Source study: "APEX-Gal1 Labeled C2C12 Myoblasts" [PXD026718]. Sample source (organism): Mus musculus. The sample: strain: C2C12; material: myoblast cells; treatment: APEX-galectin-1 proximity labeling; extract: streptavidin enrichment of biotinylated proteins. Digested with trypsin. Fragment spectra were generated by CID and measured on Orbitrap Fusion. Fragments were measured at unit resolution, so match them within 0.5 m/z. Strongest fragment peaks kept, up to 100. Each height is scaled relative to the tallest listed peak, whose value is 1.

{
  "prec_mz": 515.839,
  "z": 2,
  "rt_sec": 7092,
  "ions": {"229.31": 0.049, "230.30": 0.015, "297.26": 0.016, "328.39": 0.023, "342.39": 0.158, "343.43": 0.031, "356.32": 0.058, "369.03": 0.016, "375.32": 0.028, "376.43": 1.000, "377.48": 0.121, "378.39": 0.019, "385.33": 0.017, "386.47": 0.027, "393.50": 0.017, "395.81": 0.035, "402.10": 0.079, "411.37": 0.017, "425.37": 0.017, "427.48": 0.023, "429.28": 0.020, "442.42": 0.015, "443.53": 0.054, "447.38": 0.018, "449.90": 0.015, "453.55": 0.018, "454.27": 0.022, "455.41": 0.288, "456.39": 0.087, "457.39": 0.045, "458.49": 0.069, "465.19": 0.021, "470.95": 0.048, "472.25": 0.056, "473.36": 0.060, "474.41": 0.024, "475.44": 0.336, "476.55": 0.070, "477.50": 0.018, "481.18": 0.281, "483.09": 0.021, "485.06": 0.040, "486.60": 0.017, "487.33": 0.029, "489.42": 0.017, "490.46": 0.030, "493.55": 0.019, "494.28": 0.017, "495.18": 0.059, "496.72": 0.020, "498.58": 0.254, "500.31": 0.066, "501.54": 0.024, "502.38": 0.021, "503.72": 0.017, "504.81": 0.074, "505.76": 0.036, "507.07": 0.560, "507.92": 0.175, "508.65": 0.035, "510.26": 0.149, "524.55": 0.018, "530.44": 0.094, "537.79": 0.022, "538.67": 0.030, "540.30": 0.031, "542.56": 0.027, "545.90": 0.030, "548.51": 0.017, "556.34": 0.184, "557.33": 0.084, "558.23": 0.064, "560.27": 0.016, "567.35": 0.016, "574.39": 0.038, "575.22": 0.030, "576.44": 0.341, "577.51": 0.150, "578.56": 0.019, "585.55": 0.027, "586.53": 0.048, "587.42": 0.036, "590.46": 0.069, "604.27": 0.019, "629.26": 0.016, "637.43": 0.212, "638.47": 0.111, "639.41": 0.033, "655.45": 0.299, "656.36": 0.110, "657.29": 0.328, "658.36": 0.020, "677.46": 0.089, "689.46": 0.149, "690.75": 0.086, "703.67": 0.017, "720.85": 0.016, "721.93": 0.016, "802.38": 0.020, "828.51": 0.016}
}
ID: DLLLTVK[TMT6plex] (98%)
Modifications: a TMT 6/10/11-plex tag on K7; Formula: C45[13C]4H88N9[15N]O13; Theoretical neutral mass: 1029.6637 Da; Matched intensity: 54%; Precursor neutral mass: 1029.663 Da; Stretches of unproven order: D1-L2
Labelled peaks: {"b2": 229.31, "b3": 342.39, "y1": 376.43, "y1 M+1": 377.48, "b4": 455.41, "b4 M+1": 456.39, "y2": 475.44, "y2 M+1": 476.55, "precursor-H2O^2+": 507.07, "b5": 556.34, "b5 M+1": 557.33, "y3": 576.44, "y3 M+1": 577.51, "b6-H2O": 637.43, "b6-H2O M+1": 638.47, "b6": 655.45, "b6 M+1": 656.36, "y4": 689.46}